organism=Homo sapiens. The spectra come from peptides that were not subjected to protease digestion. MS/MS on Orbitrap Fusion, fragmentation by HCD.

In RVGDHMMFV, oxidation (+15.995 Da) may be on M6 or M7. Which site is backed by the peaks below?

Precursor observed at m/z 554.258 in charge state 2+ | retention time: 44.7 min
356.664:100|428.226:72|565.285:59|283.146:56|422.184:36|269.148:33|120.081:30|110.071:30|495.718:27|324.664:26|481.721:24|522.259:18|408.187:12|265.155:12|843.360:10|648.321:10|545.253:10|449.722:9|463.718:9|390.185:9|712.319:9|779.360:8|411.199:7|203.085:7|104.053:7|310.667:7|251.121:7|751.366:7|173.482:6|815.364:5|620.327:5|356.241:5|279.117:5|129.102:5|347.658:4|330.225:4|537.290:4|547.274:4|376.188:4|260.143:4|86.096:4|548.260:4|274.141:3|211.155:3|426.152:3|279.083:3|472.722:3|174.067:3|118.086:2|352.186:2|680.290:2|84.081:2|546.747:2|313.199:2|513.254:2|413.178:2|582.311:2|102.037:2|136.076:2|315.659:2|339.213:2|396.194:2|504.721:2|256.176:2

The site is M6: RVGDHM[Oxidation]MFV. Looking at b6++ at 356.664, y3 at 396.194 and b6 at 712.319, the match is with M6, not with M7.

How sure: 0.99
Assigned peaks: 104.05 = M immonium | 110.07 = H immonium | 118.09 = y1 | 120.08 = F immonium | 251.12 = internal MF-CO | 256.18 = b2 | 265.16 = y2 | 274.14 = b5-H2O++ | 279.08 = internal M[Oxidation]M | 279.12 = internal MF | 283.15 = b5++ | 313.20 = b3 | 347.66 = b6-H2O++ | 356.66 = b6++ | 396.19 = y3 | 411.20 = b4-NH3 | 413.18 = b7-H2O++ | 422.18 = b7++ | 426.15 = internal M[Oxidation]MF | 428.23 = b4 | 495.72 = b8++ | 522.26 = precursor-CH4SO++ | 537.29 = a5 | 545.25 = precursor-H2O++ | 547.27 = b5-H2O | 548.26 = b5-NH3 | 565.29 = b5 | 648.32 = b6-CH4SO | 680.29 = y5 | 712.32 = b6 | 779.36 = b7-CH4SO | 815.36 = a7 | 843.36 = b7